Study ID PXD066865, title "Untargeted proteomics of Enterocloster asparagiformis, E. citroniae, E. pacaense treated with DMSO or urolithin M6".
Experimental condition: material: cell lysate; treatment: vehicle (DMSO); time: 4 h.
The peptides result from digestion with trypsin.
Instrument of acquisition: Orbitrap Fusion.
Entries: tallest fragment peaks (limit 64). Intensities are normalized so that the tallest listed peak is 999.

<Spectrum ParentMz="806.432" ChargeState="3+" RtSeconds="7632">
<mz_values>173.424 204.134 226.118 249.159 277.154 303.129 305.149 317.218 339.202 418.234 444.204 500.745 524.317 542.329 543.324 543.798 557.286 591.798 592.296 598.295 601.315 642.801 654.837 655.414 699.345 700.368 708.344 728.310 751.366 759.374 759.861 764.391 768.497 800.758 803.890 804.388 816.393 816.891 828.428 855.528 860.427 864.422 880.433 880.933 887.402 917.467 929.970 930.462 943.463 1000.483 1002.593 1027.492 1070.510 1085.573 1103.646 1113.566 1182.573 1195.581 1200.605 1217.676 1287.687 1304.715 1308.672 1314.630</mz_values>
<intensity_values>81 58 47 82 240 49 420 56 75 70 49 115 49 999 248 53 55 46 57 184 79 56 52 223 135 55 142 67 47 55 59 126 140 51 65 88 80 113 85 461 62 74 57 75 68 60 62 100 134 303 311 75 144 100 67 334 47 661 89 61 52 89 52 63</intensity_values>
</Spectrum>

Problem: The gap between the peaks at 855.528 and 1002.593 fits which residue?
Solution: The gap equals 147.065 and corresponds to phenylalanine (F), which has a residue mass of 147.068.

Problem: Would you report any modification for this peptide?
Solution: No reportable modification.

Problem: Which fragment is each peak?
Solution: 204.134 is y2, 317.218 is y3, 542.329 is y6, 655.414 is y7, 768.497 is y8, 855.528 is y9, 1002.593 is y10, 1103.646 is y11, 1217.676 is y12, 1304.715 is y13, 700.368 is b6, 828.428 is b7, 943.463 is b8, 1000.483 is b9, 500.745 is b9++, 1113.566 is b10, 557.286 is b10++, 1200.605 is b11, 1314.630 is b12, 708.344 is b13++, 543.324 is y11-H2O++, 1287.687 is y13-NH3, 1182.573 is b11-H2O, 591.798 is b11-H2O++, 592.296 is b11-NH3++, 699.345 is b13-H2O++, 816.393 is b15-H2O++, 816.891 is b15-NH3++, 929.970 is b17-NH3++, 1085.573 is a10, 800.758 is parent-NH3+++, 226.118 is internal PGA, 303.129 is internal SNT, 339.202 is internal IPGA

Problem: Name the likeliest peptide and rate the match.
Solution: LPFRDAQDGISNTFSIIPGALGK
ID confidence: very strong, 99%

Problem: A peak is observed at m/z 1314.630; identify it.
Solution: The m/z 1314.630 peak is b12, meaning the first 12 residues (LPFRDAQDGISN), charge 1+.

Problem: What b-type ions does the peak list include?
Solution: b6, b7, b8, b9, b10, b11, b12 and b13.

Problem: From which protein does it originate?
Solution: Formate acetyltransferase (pflB, A0AA41K558, Enterocloster citroniae), residues 642 to 664; number of other genes with the same peptide: 3.

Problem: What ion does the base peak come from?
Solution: The peak at m/z 542.329 is the ion y6, which here means the last 6 residues (PGALGK), charge 1+.